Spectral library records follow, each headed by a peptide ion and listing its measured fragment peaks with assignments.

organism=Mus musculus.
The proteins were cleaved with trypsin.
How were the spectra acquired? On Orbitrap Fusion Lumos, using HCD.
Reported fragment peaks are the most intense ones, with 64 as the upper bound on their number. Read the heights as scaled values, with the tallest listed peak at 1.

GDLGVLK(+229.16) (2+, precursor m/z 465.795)
136.076 [0.099]
145.061 [0.020] = a2
157.097 [0.033] = GV internal
165.055 [0.055]
171.113 [0.043] = LG internal
173.056 [0.034] = b2
176.160 [0.013]
178.200 [0.036]
182.081 [0.100]
185.165 [0.019]
188.139 [0.012]
197.165 [0.033]
199.108 [0.030]
201.123 [0.034] = DL-28 internal
223.108 [0.048]
225.160 [0.031]
227.103 [0.092]
229.118 [0.021] = DL internal
230.077 [0.039]
230.170 [0.230] = intact tag
240.134 [0.041]
251.102 [0.024]
252.134 [0.042]
268.129 [0.042] = b3-18
269.113 [0.036]
270.181 [0.021] = LGV internal
272.124 [0.014]
286.140 [0.092] = b3
297.156 [0.038]
298.140 [0.028]
301.244 [0.044]
315.166 [0.030] = a4
320.205 [0.014]
325.151 [0.037] = b4-18
329.146 [0.027]
329.210 [0.035]
329.239 [0.079]
331.254 [0.014]
334.140 [0.013]
340.187 [0.040]
343.161 [0.083] = b4
359.249 [0.013] = y1-17
376.276 [0.577] = y1
386.260 [0.021]
388.276 [0.025]
396.224 [0.015]
397.208 [0.030]
398.260 [0.041]
414.235 [0.025]
416.271 [0.263]
433.297 [0.013]
487.344 [0.126]
488.354 [0.014]
489.360 [1.000] = y2
497.328 [0.055]
514.355 [0.014]
515.339 [0.288]
588.428 [0.144] = y3
598.376 [0.047]
616.385 [0.023]
645.449 [0.384] = y4
657.413 [0.016]
662.374 [0.034]
685.408 [0.012]
How sure: 0.95

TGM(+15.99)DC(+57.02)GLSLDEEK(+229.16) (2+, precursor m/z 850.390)
159.076 [0.054] = b2
169.097 [0.024]
174.160 [0.024]
175.119 [0.027]
178.201 [0.098]
199.071 [0.028]
205.064 [0.035] = GM(+15.99) internal
218.060 [0.045] = C(+57.02)G internal
219.080 [0.049]
230.170 [0.347] = intact tag
242.077 [0.046]
242.114 [0.044] = b3-64
256.093 [0.027]
263.070 [0.069] = M(+15.99)D internal
276.065 [0.032] = DC(+57.02) internal
288.102 [0.026] = b3-18
306.112 [0.066] = b3
314.081 [0.025]
320.091 [0.071] = GM(+15.99)D internal
331.144 [0.042] = C(+57.02)GL internal
333.087 [0.057] = DC(+57.02)G internal
339.131 [0.026]
357.141 [0.045] = b4-64
359.103 [0.031]
376.276 [0.378] = y1
403.128 [0.038] = b4-18
418.176 [0.023] = C(+57.02)GLS internal
420.154 [0.026]
421.139 [0.081] = b4
423.100 [0.024] = M(+15.99)DC(+57.02) internal
438.165 [0.031]
480.122 [0.029] = GM(+15.99)DC(+57.02) internal
487.307 [0.028] = y2-18
505.319 [0.228] = y2
517.171 [0.036] = b5-64
529.172 [0.029]
556.183 [0.050]
574.193 [0.063] = b6-64
616.351 [0.099] = y3-18
620.181 [0.031] = b6-18
634.361 [0.446] = y3
638.191 [0.025] = b6
659.283 [0.025]
669.267 [0.028]
687.277 [0.026] = b7-64
731.377 [0.030] = y4-18
732.364 [0.023] = y4-17
749.388 [0.510] = y4
818.438 [0.207]
862.472 [0.415] = y5
931.493 [0.073] = y6-18
949.504 [1.000] = y6
960.592 [0.061]
961.596 [0.069]
1062.588 [0.143] = y7
1101.599 [0.050] = y8-18
1119.609 [0.360] = y8
1207.605 [0.025]
1262.620 [0.027] = y9-17
1279.640 [0.131] = y9
1335.667 [0.028]
1394.666 [0.113] = y10
1477.739 [0.038]
1480.749 [0.033]
How sure: 0.99

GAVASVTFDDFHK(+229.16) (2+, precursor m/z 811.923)
120.081 [0.161] = immonium F
143.118 [0.078]
158.092 [0.074]
159.076 [0.112]
169.133 [0.084]
171.113 [0.087]
175.119 [0.197]
178.198 [0.110]
178.205 [0.199]
183.113 [0.225]
183.149 [0.085]
197.129 [0.076]
198.087 [0.078]
221.128 [0.074]
226.118 [0.073]
228.134 [0.420] = b3
230.170 [0.720] = intact tag
240.134 [0.148] = VAS-18 internal
248.643 [0.267]
258.145 [0.075] = VAS internal
273.213 [0.107]
287.135 [0.086]
288.203 [0.080]
297.156 [0.241]
299.171 [0.095] = b4
341.182 [0.102]
344.194 [0.090]
345.197 [0.184]
345.225 [0.126]
368.193 [0.117] = b5-18
376.276 [1.000] = y1
396.225 [0.081]
464.271 [0.125]
479.177 [0.092] = TFDD internal
492.266 [0.156]
496.280 [0.108]
513.335 [0.600] = y2
565.318 [0.075]
570.292 [0.099]
592.310 [0.085]
593.313 [0.228]
660.403 [0.415] = y3
775.430 [0.238] = y4
776.432 [0.245]
789.434 [0.203]
790.899 [0.131]
836.391 [0.075]
890.456 [0.203] = y5
891.459 [0.236]
1032.513 [0.577]
1037.525 [0.189] = y6
1038.527 [0.323]
1121.565 [0.077]
1133.561 [0.123]
1138.571 [0.226] = y7
1139.575 [0.521]
1236.602 [0.087]
1238.642 [0.173]
1280.627 [0.356]
1325.675 [0.209]
1395.662 [0.123]
1396.710 [0.138]
1466.693 [0.184]
1469.703 [0.237]
How sure: 0.99

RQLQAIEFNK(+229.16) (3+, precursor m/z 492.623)
120.081 [0.473] = immonium F
157.108 [0.045]
157.133 [0.055]
158.092 [0.037]
175.119 [0.069]
178.198 [0.044]
178.205 [0.080]
230.170 [0.530] = intact tag
231.113 [0.092]
249.123 [0.043]
263.659 [0.083] = b4^2+
268.141 [0.046] = b2-17
285.167 [0.126] = b2
329.239 [0.043]
346.183 [0.040]
353.131 [0.043]
359.213 [0.077]
370.256 [0.064] = a3
376.276 [0.468] = y1
379.708 [0.114]
398.251 [0.196] = b3
401.235 [0.053]
415.278 [0.158]
437.737 [0.105]
458.281 [0.252]
472.197 [0.046]
473.292 [0.158] = y2-17
474.242 [0.078]
489.224 [0.236]
490.254 [0.095]
490.319 [0.597] = y2
498.315 [0.088] = a4
501.288 [0.039]
509.283 [0.062] = b4-17
526.310 [0.515] = b4
543.371 [0.057]
552.325 [0.099]
559.284 [0.038]
569.352 [0.857] = a5
571.365 [0.272]
580.320 [0.074] = b5-17
597.347 [1.000] = b5
602.308 [0.060]
603.338 [0.061]
608.823 [0.039]
620.362 [0.049] = y3-17
637.387 [0.471] = y3
659.324 [0.047]
660.830 [0.055]
665.409 [0.051]
682.436 [0.347] = a6
684.449 [0.079]
704.315 [0.037]
710.431 [0.198] = b6
718.365 [0.098]
735.391 [0.051]
748.419 [0.129] = y4-18
766.430 [0.297] = y4
775.352 [0.051]
794.452 [0.037]
811.478 [0.271] = a7
839.473 [0.327] = b7
856.409 [0.042]
857.438 [0.064]
How sure: 0.99